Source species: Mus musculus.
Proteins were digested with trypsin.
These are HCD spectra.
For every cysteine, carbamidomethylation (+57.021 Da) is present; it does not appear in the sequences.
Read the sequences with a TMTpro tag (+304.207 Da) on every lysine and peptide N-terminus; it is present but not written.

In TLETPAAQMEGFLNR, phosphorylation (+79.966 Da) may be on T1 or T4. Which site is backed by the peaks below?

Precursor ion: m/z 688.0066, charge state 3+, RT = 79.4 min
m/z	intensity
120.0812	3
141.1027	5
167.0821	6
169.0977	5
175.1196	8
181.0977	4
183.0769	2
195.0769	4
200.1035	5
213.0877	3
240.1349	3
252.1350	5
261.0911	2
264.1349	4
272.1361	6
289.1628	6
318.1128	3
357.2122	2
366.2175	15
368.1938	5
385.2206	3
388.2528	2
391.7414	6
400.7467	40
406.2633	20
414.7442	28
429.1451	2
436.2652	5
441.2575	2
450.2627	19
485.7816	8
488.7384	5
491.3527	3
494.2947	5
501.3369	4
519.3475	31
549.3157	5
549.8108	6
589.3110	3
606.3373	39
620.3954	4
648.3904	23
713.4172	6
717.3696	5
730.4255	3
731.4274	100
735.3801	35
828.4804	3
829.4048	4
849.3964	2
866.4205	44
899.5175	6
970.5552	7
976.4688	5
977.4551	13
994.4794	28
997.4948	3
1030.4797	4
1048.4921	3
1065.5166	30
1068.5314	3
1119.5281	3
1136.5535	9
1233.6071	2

The modified site is T4, giving TLET(ph)PAAQMEGFLNR. The signal assigned to b1 at 406.2633, b2 at 519.3475 and b3 at 648.3904 is compatible with T4 and not with T1.

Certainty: 0.99
Assignments:
* 731.4274 = b4-H3PO4
* 866.4205 = y7
* 606.3373 = y5
* 735.3801 = y6
* 519.3475 = b2
* 1065.5166 = y9
* 994.4794 = y8
* 648.3904 = b3
* 406.2633 = b1
* 977.4551 = y8-NH3
* 1136.5535 = y10
* 175.1196 = y1
* 970.5552 = b7-H3PO4
* 272.1361 = y2-NH3
* 899.5175 = b6-H3PO4
* 289.1628 = y2
* 549.3157 = y4
* 169.0977 = int(PA)
* 488.7384 = y8-H2O++
* 976.4688 = y8-H2O
* 200.1035 = int(AQ)
* 141.1027 = int(PA-CO)
* 368.1938 = y6++
* 717.3696 = y6-H2O
* 620.3954 = a3
* 829.4048 = b4
* 501.3369 = b2-H2O
* 491.3527 = a2
* 828.4804 = b5-H3PO4
* 1068.5314 = b7
* 997.4948 = b6
* 120.0812 = imm(F)
* 385.2206 = y3-NH3
* 240.1349 = int(PAA)
* 1048.4921 = y9-NH3
* 1119.5281 = y10-NH3
* 318.1128 = int(MEG)
* 589.3110 = y5-NH3
* 261.0911 = int(ME)
* 1233.6071 = y11
* 849.3964 = y7-NH3